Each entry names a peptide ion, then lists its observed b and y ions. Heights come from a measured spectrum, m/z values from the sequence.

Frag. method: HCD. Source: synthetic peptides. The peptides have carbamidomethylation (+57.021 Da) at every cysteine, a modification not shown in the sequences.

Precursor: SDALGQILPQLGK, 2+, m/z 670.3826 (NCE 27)
* m/z 147.113: 5 y1
* m/z 203.066: 13 b2
* m/z 204.134: 16 y2
* m/z 274.103: 86 b3
* m/z 317.218: 8 y3
* m/z 387.187: 19 b4
* m/z 444.209: 11 b5
* m/z 533.835: 4 y10^2
* m/z 542.330: 100 y5
* m/z 569.353: 5 y11^2
* m/z 572.267: 13 b6
* m/z 655.414: 51 y6
* m/z 685.352: 20 b7
* m/z 768.498: 40 y7
* m/z 798.436: 15 b8
* m/z 896.556: 18 y8
* m/z 953.578: 95 y9
* m/z 1023.547: 3 b10
* m/z 1066.662: 11 y10
* m/z 1136.631: 3 b11
* m/z 1137.699: 2 y11

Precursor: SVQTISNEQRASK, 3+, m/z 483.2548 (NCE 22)
* m/z 147.113: 1 y1
* m/z 187.108: 19 b2
* m/z 234.145: 1 y2
* m/z 295.174: 1 y5^2
* m/z 315.166: 4 b3
* m/z 359.696: 1 y6^2
* m/z 416.214: 2 b4
* m/z 416.717: 1 y7^2
* m/z 460.233: 10 y8^2
* m/z 516.775: 7 y9^2
* m/z 529.298: 1 b5
* m/z 567.299: 32 y10^2
* m/z 589.342: 1 y5
* m/z 631.328: 100 y11^2
* m/z 651.326: 2 b12^2
* m/z 680.863: 1 y12^2
* m/z 832.427: 1 y7
* m/z 919.459: 1 y8
* m/z 1032.543: 1 y9

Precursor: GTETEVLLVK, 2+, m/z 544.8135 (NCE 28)
* m/z 147.113: 37 y1
* m/z 159.076: 51 b2
* m/z 246.181: 29 y2
* m/z 288.119: 10 b3
* m/z 350.734: 2 y6^2
* m/z 359.265: 39 y3
* m/z 389.167: 9 b4
* m/z 401.258: 2 y7^2
* m/z 465.779: 6 y8^2
* m/z 472.349: 43 y4
* m/z 516.303: 6 y9^2
* m/z 518.209: 4 b5
* m/z 571.418: 45 y5
* m/z 617.278: 4 b6
* m/z 700.460: 49 y6
* m/z 730.362: 4 b7
* m/z 801.508: 100 y7
* m/z 843.446: 3 b8
* m/z 930.551: 69 y8
* m/z 942.514: 2 b9

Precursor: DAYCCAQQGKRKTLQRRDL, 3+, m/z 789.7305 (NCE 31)
* m/z 350.135: 43 b3
* m/z 515.312: 32 y8^2
* m/z 685.921: 33 y11^2
* m/z 749.950: 46 y12^2
* m/z 813.979: 33 y13^2
* m/z 849.498: 41 y14^2
* m/z 929.513: 83 y15^2
* m/z 1009.528: 100 y16^2
* m/z 1091.060: 39 y17^2

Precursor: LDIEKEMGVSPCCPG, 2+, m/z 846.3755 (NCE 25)
* m/z 173.092: 47 y2
* m/z 229.118: 1 b2
* m/z 333.123: 26 y3
* m/z 342.202: 2 b3
* m/z 471.245: 5 b4
* m/z 493.153: 5 y4
* m/z 551.776: 1 b10^2
* m/z 590.206: 67 y5
* m/z 599.340: 3 b5
* m/z 600.302: 1 b11^2
* m/z 675.778: 1 y12^2
* m/z 677.238: 100 y6
* m/z 728.383: 9 b6
* m/z 732.320: 2 y13^2
* m/z 760.333: 5 b13^2
* m/z 776.307: 4 y7
* m/z 833.328: 11 y8
* m/z 859.423: 18 b7
* m/z 916.444: 6 b8
* m/z 964.369: 5 y9
* m/z 1015.513: 92 b9
* m/z 1093.411: 1 y10
* m/z 1102.545: 49 b10
* m/z 1199.598: 2 b11
* m/z 1221.506: 4 y11
* m/z 1350.549: 2 y12
* m/z 1359.628: 10 b12
* m/z 1519.659: 19 b13

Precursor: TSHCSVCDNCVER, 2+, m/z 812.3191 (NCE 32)
* m/z 175.119: 18 y1
* m/z 326.146: 33 b3
* m/z 486.177: 13 b4
* m/z 677.304: 28 y5
* m/z 718.279: 81 y11^2
* m/z 761.795: 13 y12^2
* m/z 792.331: 7 y6
* m/z 952.361: 50 y7
* m/z 1051.430: 28 y8
* m/z 1138.462: 89 y9
* m/z 1298.492: 100 y10

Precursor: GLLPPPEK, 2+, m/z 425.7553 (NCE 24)
* m/z 147.113: 1 y1
* m/z 171.113: 22 b2
* m/z 235.634: 1 y4^2
* m/z 276.155: 1 y2
* m/z 284.160: 17 y5^2
* m/z 284.197: 11 b3
* m/z 340.703: 12 y6^2
* m/z 373.208: 6 y3
* m/z 381.250: 1 b4
* m/z 470.261: 21 y4
* m/z 567.314: 100 y5
* m/z 680.398: 11 y6
* m/z 704.398: 1 b7

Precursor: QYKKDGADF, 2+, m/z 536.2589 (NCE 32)
* m/z 166.086: 95 y1
* m/z 281.113: 79 y2
* m/z 292.129: 6 b2
* m/z 390.698: 6 y7^2
* m/z 396.206: 8 b7^2
* m/z 453.719: 100 b8^2
* m/z 472.230: 10 y8^2
* m/z 524.199: 6 y5
* m/z 652.294: 56 y6
* m/z 663.346: 3 b5
* m/z 720.367: 3 b6
* m/z 780.389: 70 y7
* m/z 791.405: 6 b7
* m/z 906.432: 10 b8
* m/z 943.452: 15 y8

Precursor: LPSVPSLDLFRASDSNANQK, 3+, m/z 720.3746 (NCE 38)
* m/z 147.113: 31 y1
* m/z 195.111: 3 y3^2
* m/z 211.144: 56 b2
* m/z 275.171: 22 y2
* m/z 298.176: 67 b3
* m/z 389.214: 30 y3
* m/z 397.245: 9 b4
* m/z 460.251: 12 y4
* m/z 574.294: 5 y5
* m/z 661.326: 23 y6
* m/z 675.842: 18 y12^2
* m/z 692.385: 4 b13^2
* m/z 733.355: 5 y13^2
* m/z 789.897: 6 y14^2
* m/z 833.413: 19 y15^2
* m/z 881.940: 100 y16^2
* m/z 931.474: 5 y17^2
* m/z 934.422: 10 y9
* m/z 974.990: 9 y18^2
* m/z 1023.516: 4 y19^2
* m/z 1237.592: 5 y11
* m/z 1350.676: 4 y12
* m/z 1465.703: 3 y13